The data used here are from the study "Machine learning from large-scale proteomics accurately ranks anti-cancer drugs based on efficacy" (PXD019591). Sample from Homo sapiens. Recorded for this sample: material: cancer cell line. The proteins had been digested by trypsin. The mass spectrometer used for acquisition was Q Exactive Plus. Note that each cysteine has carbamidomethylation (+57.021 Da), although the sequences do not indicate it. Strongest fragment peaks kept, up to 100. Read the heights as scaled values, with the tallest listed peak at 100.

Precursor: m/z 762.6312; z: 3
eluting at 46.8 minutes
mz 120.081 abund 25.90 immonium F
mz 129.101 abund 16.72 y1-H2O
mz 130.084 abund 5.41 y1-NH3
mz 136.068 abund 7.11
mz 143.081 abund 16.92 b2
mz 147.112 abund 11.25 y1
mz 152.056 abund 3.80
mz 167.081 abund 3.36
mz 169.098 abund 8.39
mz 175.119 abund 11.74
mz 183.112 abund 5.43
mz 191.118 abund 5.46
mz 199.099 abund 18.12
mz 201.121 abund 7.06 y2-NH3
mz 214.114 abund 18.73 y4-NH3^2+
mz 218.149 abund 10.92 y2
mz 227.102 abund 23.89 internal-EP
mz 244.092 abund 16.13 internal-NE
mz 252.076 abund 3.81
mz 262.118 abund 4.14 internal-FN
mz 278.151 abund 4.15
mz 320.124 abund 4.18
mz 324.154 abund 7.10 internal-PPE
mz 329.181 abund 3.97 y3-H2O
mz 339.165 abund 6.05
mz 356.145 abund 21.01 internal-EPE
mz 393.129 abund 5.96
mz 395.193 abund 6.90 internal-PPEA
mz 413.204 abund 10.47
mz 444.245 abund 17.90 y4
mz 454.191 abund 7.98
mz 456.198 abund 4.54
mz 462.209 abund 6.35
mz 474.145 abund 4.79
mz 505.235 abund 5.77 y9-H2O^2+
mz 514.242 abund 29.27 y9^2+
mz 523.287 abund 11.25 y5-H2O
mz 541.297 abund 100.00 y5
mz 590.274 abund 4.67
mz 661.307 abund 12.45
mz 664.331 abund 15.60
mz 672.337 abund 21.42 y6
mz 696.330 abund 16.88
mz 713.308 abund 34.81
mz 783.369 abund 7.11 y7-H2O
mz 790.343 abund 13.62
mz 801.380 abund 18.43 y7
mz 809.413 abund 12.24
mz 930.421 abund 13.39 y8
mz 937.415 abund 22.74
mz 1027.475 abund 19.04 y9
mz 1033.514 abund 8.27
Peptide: AAAFNEDEDS[Phospho]EPEEMPPEAK
Confidence in the match: good, 90%
Alternatives: none
Modifications: phosphorylation on S10; Molecular formula: C92H137N22O42PS; Intensity explained: 63%; Backbone bonds with an ion: 9 of 19; Specificity: one end was not made by the enzyme; Residues the ladder does not order: A3-E11, P17-E18